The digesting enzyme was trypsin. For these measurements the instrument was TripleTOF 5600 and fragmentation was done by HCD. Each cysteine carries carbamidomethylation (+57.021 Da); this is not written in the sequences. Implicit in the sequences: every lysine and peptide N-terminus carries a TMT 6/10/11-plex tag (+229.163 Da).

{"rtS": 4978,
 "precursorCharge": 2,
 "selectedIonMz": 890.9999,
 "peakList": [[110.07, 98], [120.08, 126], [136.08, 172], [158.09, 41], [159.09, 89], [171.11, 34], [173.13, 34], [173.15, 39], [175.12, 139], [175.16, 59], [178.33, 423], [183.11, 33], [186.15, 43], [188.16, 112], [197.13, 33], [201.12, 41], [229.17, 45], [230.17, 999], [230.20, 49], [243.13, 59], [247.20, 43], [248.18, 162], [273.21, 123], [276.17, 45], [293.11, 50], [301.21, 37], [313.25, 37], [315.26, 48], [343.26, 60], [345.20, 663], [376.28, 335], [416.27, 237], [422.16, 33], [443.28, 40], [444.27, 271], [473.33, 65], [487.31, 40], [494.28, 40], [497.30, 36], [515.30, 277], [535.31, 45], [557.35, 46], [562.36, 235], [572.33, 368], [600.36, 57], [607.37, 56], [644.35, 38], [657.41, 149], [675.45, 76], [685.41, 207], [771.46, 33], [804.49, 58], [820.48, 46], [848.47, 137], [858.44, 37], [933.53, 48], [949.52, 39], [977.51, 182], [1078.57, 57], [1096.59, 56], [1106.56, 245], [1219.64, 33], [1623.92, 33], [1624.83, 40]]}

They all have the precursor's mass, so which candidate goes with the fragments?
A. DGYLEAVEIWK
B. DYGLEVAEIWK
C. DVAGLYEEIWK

C

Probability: 0.99
Fragment assignments: 136.08 [imm Y], 159.09 [imm W], 171.11 [int VA], 230.17 [cleaved tag], 243.13 [int EI], 293.11 [int YE], 345.20 [b1], 376.28 [y1], 416.27 [a2], 422.16 [int YEE], 444.27 [b2], 487.31 [a3], 497.30 [b3-H2O], 515.30 [b3], 562.36 [y2], 572.33 [b4], 657.41 [a5], 675.45 [y3], 685.41 [b5], 804.49 [y4], 820.48 [a6], 848.47 [b6], 933.53 [y5], 949.52 [a7], 977.51 [b7], 1078.57 [a8], 1096.59 [y6], 1106.56 [b8], 1219.64 [b9]